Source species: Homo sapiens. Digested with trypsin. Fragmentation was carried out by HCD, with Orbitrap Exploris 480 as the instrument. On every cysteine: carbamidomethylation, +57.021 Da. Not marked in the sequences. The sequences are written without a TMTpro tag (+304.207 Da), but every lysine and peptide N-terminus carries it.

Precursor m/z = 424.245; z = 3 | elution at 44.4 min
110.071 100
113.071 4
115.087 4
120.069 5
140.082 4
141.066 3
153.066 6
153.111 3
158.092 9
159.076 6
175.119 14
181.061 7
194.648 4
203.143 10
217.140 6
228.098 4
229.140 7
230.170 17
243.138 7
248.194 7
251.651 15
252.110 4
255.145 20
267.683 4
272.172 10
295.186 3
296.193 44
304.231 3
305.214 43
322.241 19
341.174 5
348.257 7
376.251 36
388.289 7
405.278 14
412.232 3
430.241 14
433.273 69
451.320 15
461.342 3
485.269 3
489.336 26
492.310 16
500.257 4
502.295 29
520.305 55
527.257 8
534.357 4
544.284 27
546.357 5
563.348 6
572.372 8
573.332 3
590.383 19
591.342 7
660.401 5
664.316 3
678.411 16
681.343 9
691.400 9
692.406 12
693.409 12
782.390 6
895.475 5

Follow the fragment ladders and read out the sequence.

The neutral mass of the precursor (m/z 424.245, 3+) is 1269.713 Da.

Stepping through the y ions from the C-terminus, beginning from water plus a proton (19.018):
y1 175.119: +156.101 = R
y2 272.172: +97.053 = P
y4 430.241: +158.069 = a gap that fits A + S, or G + T (order open)
y5 544.284: +114.043 = N
y6 681.343: +137.059 = H
y7 782.390: +101.047 = T
y8 895.475: +113.085 = L/I
From: last y ion; to: whole peptide (MH+); difference: 375.25 = A with the terminal +304.21

b fragments, read from the N-terminus, starting with one proton (1.007):
b1 376.251: +375.244 = A with the terminal +304.21
b2 489.336: +113.085 = L/I
b3 590.383: +101.047 = T

So far the sequence reads ALTHN[gap 158.069]PR, with masses in place of the unread parts. L is written for L/I.

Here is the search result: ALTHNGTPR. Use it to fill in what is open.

158.069 = GT (calculated 158.069)
Its calculated mass is 1269.711 Da, and the precursor gives 1269.713.

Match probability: 99%
Marked peaks: 110.071 -> imm(H) | 158.092 -> y1-NH3 | 175.119 -> y1 | 255.145 -> y2-NH3 | 272.172 -> y2 | 305.214 -> cleaved tag | 341.174 -> y6²⁺ | 348.257 -> a1 | 376.251 -> b1 | 412.232 -> y4-H2O | 430.241 -> y4 | 461.342 -> a2 | 489.336 -> b2 | 527.257 -> y5-NH3 | 544.284 -> y5 | 572.372 -> b3-H2O | 590.383 -> b3 | 664.316 -> y6-NH3 | 681.343 -> y6 | 782.390 -> y7 | 895.475 -> y8